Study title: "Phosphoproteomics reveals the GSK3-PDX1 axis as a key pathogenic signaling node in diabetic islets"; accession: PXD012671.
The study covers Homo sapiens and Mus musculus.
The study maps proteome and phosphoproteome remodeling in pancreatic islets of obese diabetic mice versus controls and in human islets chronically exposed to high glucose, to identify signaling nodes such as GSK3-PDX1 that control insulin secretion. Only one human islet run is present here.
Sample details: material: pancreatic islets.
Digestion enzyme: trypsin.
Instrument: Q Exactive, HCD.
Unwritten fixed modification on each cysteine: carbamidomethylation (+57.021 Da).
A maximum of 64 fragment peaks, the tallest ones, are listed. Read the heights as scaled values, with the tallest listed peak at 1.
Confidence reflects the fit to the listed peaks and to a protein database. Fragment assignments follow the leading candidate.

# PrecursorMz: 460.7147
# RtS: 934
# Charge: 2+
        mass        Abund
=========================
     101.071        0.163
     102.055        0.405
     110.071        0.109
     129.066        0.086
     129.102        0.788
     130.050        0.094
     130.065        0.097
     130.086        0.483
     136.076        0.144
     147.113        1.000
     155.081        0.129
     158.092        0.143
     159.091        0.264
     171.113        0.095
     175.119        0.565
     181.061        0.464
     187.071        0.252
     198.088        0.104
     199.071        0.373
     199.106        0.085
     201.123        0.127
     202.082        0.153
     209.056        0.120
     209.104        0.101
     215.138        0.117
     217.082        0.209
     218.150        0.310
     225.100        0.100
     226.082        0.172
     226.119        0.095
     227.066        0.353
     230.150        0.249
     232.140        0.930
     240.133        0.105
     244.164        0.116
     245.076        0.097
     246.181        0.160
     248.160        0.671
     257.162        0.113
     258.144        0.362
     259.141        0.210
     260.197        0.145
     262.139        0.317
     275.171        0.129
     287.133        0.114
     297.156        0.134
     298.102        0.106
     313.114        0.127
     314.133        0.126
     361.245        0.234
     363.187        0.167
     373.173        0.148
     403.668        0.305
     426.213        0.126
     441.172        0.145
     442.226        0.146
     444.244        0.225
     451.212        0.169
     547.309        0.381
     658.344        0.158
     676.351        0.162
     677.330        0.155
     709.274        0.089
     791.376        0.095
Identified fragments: 147.11 -> y1 +K, 248.16 -> y2 +T, 361.25 -> y3 +I, 547.31 -> y5 +GE, 676.35 -> y6 +E, 791.38 -> y7 +D, 245.08 -> b2 +ED, 129.10 -> y1-H2O, 130.09 -> y1-NH3, 230.15 -> y2-H2O, 658.34 -> y6-H2O, 227.07 -> b2-H2O, 102.06 -> a1, 217.08 -> a2
Proposed peptide: EDEGEITK (prob. 0.99)
PTMs: none
Molecular formula: C37H61N9O18
Error: +1.5 ppm
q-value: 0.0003